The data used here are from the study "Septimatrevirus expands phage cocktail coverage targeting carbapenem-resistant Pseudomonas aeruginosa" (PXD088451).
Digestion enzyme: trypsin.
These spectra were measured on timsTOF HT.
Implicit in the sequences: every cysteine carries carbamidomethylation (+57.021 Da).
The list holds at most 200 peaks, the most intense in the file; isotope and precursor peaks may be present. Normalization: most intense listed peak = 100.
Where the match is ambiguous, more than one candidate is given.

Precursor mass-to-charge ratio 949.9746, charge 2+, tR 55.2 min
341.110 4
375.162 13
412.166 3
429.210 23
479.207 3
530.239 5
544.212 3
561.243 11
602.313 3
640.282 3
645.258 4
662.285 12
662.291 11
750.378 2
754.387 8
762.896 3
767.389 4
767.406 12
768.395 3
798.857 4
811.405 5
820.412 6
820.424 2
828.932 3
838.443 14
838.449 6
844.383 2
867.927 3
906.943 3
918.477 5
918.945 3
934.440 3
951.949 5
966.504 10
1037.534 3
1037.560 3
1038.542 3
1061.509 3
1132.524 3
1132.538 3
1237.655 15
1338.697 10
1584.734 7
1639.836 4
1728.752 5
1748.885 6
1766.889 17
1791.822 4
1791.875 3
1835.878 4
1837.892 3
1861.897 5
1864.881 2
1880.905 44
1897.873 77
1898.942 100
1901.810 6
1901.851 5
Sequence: KNADPQLAQATVTWNQN (99%)
Modifications: none; Calculated mass: 1897.9282 Da; Bond coverage: 9 of 16; Source protein: Uncharacterized protein (A0A6M4B9K2); Location: 121-137; Neutral mass: 1897.935 Da; Specificity: one end was not made by the enzyme; Order not fixed by the main ion series: K1-D4, P5-L7, T11-V12, N15-Q16
Peak identities: y3 at 375.16, b4 at 429.21, internal-TWNQ at 530.24, y4-NH3 at 544.21, y4 at 561.24, y5-NH3 at 645.26, y5 at 662.29, b7-NH3 at 750.38, b14-NH3²⁺ at 754.39, b14²⁺ at 762.90, b7 at 767.41, b15-NH3²⁺ at 811.41, b8 at 838.44, b9 at 966.50, b10 at 1037.53, b10 isotope at 1038.54, y9 at 1061.51, y10 at 1132.54, b12 at 1237.66, b13 at 1338.70, b16-H2O at 1748.89, b16 at 1766.89, parent at 1898.94